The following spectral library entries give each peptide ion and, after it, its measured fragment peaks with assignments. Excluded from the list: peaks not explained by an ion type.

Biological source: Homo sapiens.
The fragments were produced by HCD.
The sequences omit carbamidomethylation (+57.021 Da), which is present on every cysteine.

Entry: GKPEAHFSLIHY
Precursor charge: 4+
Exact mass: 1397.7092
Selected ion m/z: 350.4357
peak	m/e	height	annotation
1	110.071	62	imm. H
2	120.081	43	imm. F
3	136.076	17	imm. Y
4	169.097	13	b2-NH3+
5	182.081	13	y1+
6	186.124	71	b2+
7	209.103	7	int AH
8	216.615	5	y3++
9	223.155	10	int IH-CO
10	251.150	82	int IH
11	301.129	10	y2-H2O+
12	310.661	19	b6++
13	319.140	99	y2+
14	384.195	26	b7++
15	405.204	47	y10+++
16	414.214	9	y3-H2O+
17	418.706	41	b8-H2O++
18	427.711	75	b8++
19	432.224	100	y3+
20	435.198	15	int PEAH
21	447.903	9	y11+++
22	458.737	7	y7++
23	475.248	8	b9-H2O++
24	484.253	5	b9++
25	494.256	11	y8++
26	545.308	10	y4+
27	549.771	14	y9-H2O++
28	558.777	7	y9++
29	582.267	8	int PEAHF
30	607.303	6	y10++
31	620.315	19	b6+
32	632.340	15	y5+
33	669.299	52	int PEAHFS
34	779.410	8	y6+
END
Estimated confidence: 99%

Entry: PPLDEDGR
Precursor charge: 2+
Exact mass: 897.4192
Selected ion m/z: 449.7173
peak	m/e	height	annotation
1	158.092	3	y1-NH3+
2	167.118	2	a2+
3	175.118	5	y1+
4	183.149	22	int PL-CO
5	195.112	4	b2+
6	211.143	9	int PL
7	215.114	2	y2-NH3+
8	229.118	1	int LD
9	232.140	64	y2+
10	308.195	3	b3+
11	326.170	7	int PLD
12	347.165	7	y3+
13	401.190	81	y7++
14	423.219	6	b4+
15	458.199	2	y4-H2O+
16	476.209	20	y4+
17	552.271	1	b5+
18	570.240	8	int PLDED
19	591.236	57	y5+
20	667.292	21	b6+
21	704.320	52	y6+
22	801.372	100	y7+
END
Estimated confidence: 99%